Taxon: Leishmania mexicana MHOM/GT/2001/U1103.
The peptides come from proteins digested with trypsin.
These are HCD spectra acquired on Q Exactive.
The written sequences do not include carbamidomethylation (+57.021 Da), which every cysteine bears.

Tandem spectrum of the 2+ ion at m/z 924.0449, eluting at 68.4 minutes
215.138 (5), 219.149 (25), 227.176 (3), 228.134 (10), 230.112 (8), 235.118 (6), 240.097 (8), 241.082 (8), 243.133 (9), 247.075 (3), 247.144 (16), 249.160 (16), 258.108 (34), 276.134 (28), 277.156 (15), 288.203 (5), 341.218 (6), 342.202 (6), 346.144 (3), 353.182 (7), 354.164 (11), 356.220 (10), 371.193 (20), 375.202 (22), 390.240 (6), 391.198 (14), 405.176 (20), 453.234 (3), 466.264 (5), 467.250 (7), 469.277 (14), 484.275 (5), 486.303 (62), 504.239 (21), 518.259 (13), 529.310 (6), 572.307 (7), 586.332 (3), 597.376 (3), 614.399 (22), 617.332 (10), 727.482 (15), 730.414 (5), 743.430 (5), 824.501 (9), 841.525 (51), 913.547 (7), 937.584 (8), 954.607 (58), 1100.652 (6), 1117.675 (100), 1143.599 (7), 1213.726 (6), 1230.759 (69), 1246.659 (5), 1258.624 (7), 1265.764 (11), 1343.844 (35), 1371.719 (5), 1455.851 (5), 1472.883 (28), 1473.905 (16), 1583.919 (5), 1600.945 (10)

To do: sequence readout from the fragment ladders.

Given a precursor m/z of 924.0449 and a charge of 2+, the neutral mass equals 1846.075 Da.

y ladder as read from the C-terminus, with water plus a proton (19.018) as the base:
y2 288.203: +269.185 = a gap (could be L/I + R, in either order)
y4 486.303: +198.100 = a gap (could be P + T, in either order)
y5 614.399: +128.096 = K
y6 727.482: +113.083 = L/I
y7 841.525: +114.043 = N
y8 954.607: +113.082 = L/I
y9 1117.675: +163.068 = Y
y10 1230.759: +113.084 = L/I
y11 1343.844: +113.085 = L/I
y12 1472.883: +129.039 = E
y13 1600.945: +128.062 = Q
Final y -> MH+: 246.14 = a gap (could be F + V, in either order)

Reading the b ions from the N-terminus, with a proton (1.007) as the start:
b2 247.144: +246.137 = a gap (could be F + V, in either order)
b3 375.202: +128.058 = Q
b5 617.332: +242.130 = a gap (could be E + L/I, or K + N, in either order)
b6 730.414: +113.082 = L/I

Putting the steps together: [246.137]QELLYLNLK[198.100][269.185]. This is not a full sequence. L = Leu or Ile.

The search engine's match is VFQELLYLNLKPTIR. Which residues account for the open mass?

Gap 246.137 -> VF (246.137)
Gap 198.100 -> PT (198.100)
Gap 269.185 -> IR (269.185)
Peptide mass: 1846.072 Da (calculated).

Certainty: confident
Fragment ions: 288.203: y2+; 486.303: y4+; 614.399: y5+; 727.482: y6+; 841.525: y7+; 954.607: y8+; 1117.675: y9+; 1230.759: y10+; 1343.844: y11+; 1472.883: y12+; 1600.945: y13+; 247.144: b2+; 375.202: b3+; 617.332: b5+; 730.414: b6+; 469.277: y4-NH3+; 597.376: y5-NH3+; 824.501: y7-NH3+; 937.584: y8-NH3+; 1100.652: y9-NH3+; 1213.726: y10-NH3+; 1455.851: y12-NH3+; 1583.919: y13-NH3+; 219.149: a2+; 215.138: internal-TI; 227.176: internal-LL; 228.134: internal-LN; 230.112: internal-QE-CO; 240.097: internal-QE-H2O; 243.133: internal-EL; 249.160: internal-LY-CO; 258.108: internal-QE; 276.134: internal-FQ; 277.156: internal-LY; 341.218: internal-LNL; 353.182: internal-QEL-H2O; 356.220: internal-ELL; 371.193: internal-QEL; 390.240: internal-LLY; 391.198: internal-YLN; 405.176: internal-FQE; 484.275: internal-QELL; 518.259: internal-FQEL